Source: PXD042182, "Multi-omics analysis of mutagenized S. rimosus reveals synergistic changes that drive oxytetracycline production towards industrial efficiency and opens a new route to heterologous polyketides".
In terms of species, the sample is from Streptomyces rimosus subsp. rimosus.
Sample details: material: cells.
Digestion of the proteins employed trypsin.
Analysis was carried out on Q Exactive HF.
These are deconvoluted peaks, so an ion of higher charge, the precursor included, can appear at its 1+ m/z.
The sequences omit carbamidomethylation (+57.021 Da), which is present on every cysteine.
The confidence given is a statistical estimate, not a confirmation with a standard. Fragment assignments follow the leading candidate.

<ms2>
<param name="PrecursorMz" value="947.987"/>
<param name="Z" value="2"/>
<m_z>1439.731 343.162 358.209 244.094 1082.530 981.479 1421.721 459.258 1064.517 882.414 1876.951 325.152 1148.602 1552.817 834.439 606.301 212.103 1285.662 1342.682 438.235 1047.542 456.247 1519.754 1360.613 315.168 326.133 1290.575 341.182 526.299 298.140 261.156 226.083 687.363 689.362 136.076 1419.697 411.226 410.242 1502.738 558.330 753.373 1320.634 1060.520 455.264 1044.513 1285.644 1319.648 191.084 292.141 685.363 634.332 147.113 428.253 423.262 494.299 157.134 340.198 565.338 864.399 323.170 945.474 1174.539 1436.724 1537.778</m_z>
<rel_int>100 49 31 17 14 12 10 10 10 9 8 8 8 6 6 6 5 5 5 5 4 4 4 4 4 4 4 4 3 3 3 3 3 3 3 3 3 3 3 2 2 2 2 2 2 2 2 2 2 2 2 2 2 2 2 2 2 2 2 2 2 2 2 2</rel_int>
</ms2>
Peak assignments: 147.113 (y1 +K), 261.156 (y2 +N), 358.209 (y3 +P), 459.258 (y4 +T), 558.330 (y5 +V), 687.363 (y6 +E), 834.439 (y7 +F), 1047.542 (y9 +NV), 1148.602 (y10 +T), 1285.662 (y11 +H), 1342.682 (y12 +G), 1439.731 (y13 +P), 1552.817 (y14 +I), 244.094 (b2 +QD), 343.162 (b3 +V), 456.247 (b4 +I), 1436.724 (b13), 1537.778 (b14 +T), 340.198 (y3-18), 341.182 (y3-17), 634.332 (y11-18^2+), 1421.721 (y13-18), 226.083 (b2-18), 325.152 (b3-18), 326.133 (b3-17), 438.235 (b4-18), 1044.513 (b10-17), 1319.648 (b12-18), 1320.634 (b12-17), 1419.697 (b13-17), 1519.754 (b14-18), 315.168 (a3), 428.253 (a4), 212.103 (PN internal), 292.141 (PGH internal), 606.301 (PGHTNV internal)
Peptide call: QDVIPGHTNVFEVTPNK (confidence 99%)
Chemical formula: C84H131N23O27; Calculated monoisotopic mass: 1893.9585 Da; Bonds covered: 14 of 16; Protein: cytochrome-c oxidase (ctaC, A0ABY3Z7Z1); Protein positions: 226-242; Measured neutral mass: 1893.959 Da